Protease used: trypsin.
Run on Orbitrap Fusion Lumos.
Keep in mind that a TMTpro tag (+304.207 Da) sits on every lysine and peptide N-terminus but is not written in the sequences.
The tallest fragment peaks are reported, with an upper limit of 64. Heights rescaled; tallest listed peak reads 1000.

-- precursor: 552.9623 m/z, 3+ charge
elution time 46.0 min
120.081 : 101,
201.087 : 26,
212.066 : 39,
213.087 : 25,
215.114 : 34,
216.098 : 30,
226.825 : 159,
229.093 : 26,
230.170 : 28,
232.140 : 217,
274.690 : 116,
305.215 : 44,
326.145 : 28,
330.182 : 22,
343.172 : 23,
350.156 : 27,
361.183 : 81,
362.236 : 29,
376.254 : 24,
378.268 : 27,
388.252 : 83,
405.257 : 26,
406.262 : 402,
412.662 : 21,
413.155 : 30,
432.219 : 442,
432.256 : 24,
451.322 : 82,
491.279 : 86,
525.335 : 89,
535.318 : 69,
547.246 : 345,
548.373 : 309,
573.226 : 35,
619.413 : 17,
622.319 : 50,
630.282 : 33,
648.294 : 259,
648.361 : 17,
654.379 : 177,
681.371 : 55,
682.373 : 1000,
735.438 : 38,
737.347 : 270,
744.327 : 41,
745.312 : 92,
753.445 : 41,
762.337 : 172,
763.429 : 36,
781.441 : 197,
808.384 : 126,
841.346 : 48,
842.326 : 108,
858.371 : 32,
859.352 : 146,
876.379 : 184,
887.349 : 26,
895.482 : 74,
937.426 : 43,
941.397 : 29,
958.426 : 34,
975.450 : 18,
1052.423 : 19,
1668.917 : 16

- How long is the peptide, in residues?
  It contains 10 residues.

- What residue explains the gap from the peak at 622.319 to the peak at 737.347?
  The residue mass of aspartate (D) is 115.027, which matches the gap of 115.028.

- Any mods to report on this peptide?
  No reportable modification.

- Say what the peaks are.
  y1 at 451.322, y2 at 548.373, y2 2+ at 274.690, y3 at 619.413, b1 at 376.254, b2 at 491.279, b3 at 622.319, b4 at 737.347, b5 at 808.384, b6 at 937.426, tag ion at 305.215

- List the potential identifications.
  ADMDAETAPK, 99%
Another precursor seems to contribute: TFEVNNTDAEGR, charge 3, m/z 552.94; its peaks: y2 at 232.140, y3 at 361.183, y4 at 432.219, y5 at 547.246, y6 at 648.294, b3 at 682.373, y7 at 762.337, b4 at 781.441, y8 at 876.379, b5 at 895.482, y9 at 975.450